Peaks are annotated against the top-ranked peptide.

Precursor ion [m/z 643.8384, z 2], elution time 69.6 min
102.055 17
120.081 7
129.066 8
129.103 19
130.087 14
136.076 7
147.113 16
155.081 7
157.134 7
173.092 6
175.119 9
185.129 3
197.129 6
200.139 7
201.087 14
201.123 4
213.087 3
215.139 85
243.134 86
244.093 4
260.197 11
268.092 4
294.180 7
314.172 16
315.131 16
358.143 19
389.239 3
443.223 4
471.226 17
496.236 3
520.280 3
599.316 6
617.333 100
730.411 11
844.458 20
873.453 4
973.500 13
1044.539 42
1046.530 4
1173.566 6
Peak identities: imm(E) = 102.055, y1-H2O = 129.103, y1-NH3 = 130.087, y1 = 147.113, internal EA-CO = 173.092, internal EA = 201.087, a2 = 215.139, b2 = 243.134, internal EN = 244.093, y2 = 260.197, b3 = 314.172, internal AEN = 315.131, internal PME = 358.143, y3 = 389.239, internal IPME = 471.226, y4 = 520.280, y5-H2O = 599.316, y5 = 617.333, y6 = 730.411, y7 = 844.458, y8 = 973.500, y9 = 1044.539
Possible peptides:
1) LEAENIPMELK | secure
Calculated mass: 1285.6588 Da | Source protein: E3 ubiquitin-protein ligase TRIM58 (TRIM58, Q8NG06) | Location: 264-274 | Species: Homo sapiens | Stretches of unproven order: L1-E2

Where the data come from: This one is from Homo sapiens. Enzymatic digestion was performed using trypsin. Fragmentation = HCD.